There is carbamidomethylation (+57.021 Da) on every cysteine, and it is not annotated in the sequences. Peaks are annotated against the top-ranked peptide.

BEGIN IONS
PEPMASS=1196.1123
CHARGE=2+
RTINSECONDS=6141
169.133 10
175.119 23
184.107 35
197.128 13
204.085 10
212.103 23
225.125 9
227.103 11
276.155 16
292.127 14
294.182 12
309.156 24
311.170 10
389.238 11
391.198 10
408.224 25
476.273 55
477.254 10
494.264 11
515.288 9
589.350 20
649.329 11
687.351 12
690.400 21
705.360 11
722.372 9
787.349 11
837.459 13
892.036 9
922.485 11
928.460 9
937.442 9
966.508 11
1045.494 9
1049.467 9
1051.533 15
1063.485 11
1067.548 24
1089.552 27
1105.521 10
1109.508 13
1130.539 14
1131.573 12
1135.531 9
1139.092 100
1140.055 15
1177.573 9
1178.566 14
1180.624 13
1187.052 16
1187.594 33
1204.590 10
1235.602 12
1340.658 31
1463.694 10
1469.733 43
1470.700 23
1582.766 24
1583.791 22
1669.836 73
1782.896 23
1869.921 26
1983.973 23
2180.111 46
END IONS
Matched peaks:
276.155 y2 +EK
389.238 y3 +L
476.273 y4 +S
589.350 y5 +I
690.400 y6 +T
837.459 y7 +F
966.508 y8 +E
1067.548 y9 +T
1180.624 y10 +L
1340.658 y11 +C
1469.733 y12 +E
1582.766 y13 +L
1669.836 y14 +S
1782.896 y15 +L
1869.921 y16 +S
1983.973 y17 +N
2180.111 y19 +PV
1139.092 y20²⁺ +P
212.103 b2 +NP
309.156 b3 +P
408.224 b4 +V
722.372 b7 +NSL
922.485 b9 +SL
1051.533 b10 +E
292.127 b3-NH3
391.198 b4-NH3
705.360 b7-NH3
184.107 a2
1187.594 parent-NH3²⁺
169.133 int PV-CO
197.128 int PV
294.182 int PPV
311.170 int PVN
Match: NPPVNSLSLECLTEFTISLEK
Assignment confidence: 0.99
Next best: none close
Modified residues: only the fixed ones
Monoisotopic mass: 2390.2039 Da
Matched intensity: 68%
Bond coverage: 19 of 20
Protein: Enoyl-CoA delta isomerase 1, mitochondrial (Eci1, P42125)
Neutral mass: 2390.210 Da
Order not shown by the fragments: E20-K21

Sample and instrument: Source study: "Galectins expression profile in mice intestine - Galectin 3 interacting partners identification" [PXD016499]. The sample analysed here came from Mus musculus. Sample details: strain: C57BL/6; material: jejunum enterocytes. The proteins underwent trypsin digestion. Fragmentation method: HCD.